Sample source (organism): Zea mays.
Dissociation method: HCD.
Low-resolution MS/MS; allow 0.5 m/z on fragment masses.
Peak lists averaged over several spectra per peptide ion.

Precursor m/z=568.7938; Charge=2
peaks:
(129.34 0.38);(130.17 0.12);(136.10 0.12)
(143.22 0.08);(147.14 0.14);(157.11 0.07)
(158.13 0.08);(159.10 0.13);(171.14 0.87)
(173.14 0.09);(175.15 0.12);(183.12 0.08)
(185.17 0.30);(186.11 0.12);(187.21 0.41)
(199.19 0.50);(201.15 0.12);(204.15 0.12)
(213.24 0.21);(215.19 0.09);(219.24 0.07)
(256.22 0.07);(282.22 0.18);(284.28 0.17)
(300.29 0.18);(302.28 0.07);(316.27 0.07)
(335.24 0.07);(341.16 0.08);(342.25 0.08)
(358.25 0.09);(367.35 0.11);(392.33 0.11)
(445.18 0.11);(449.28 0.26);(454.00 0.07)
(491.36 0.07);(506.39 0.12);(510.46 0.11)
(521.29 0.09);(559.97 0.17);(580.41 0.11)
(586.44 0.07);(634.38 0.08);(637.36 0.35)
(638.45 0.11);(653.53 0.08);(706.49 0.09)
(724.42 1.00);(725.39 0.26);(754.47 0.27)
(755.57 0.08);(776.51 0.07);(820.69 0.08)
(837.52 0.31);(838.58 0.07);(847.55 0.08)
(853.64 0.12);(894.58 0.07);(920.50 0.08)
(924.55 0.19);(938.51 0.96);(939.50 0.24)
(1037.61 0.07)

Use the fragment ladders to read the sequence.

The 2+ precursor at m/z 568.7938 corresponds to a neutral mass of 1135.573 Da.

y ions: C-terminus first, starting mass water plus a proton (19.018):
y1 147.14: +128.12 = K/Q
y2 204.15: +57.01 = G
y3 335.24: +131.09 = M
y4 392.33: +57.09 = G
y5 449.28: +56.95 = G
y6 580.41: +131.13 = M
y7 637.36: +56.95 = G
y8 724.42: +87.06 = S
y9 837.52: +113.10 = L/I
y10 938.51: +100.99 = T
y11 1037.61: +99.10 = V
From the final y ion to the whole peptide (MH+): 98.97 = V

Stepping through the b ions from the N-terminus, beginning from a proton (1.007):
b2 199.19: +198.18 = possibly P + T, or V + V (order not shown)
b3 300.29: +101.10 = T

The matching sequence is VVTLSGMGGMGK, which has a calculated mass of 1135.573 Da. The masses do not tell L from I or K from Q, so that choice is not read from the ladders.

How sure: 99%
Fragment assignments: 147.14 y1; 171.14 a2; 187.21 y2-17; 199.19 b2; 204.15 y2; 282.22 b3-18; 300.29 b3; 335.24 y3; 392.33 y4; 449.28 y5; 559.97 precursor-18^2; 580.41 y6; 637.36 y7; 638.45 y7 13C; 724.42 y8; 725.39 y8 13C; 837.52 y9; 838.58 y9 13C; 920.50 y10-18; 938.51 y10; 939.50 y10 13C; 1037.61 y11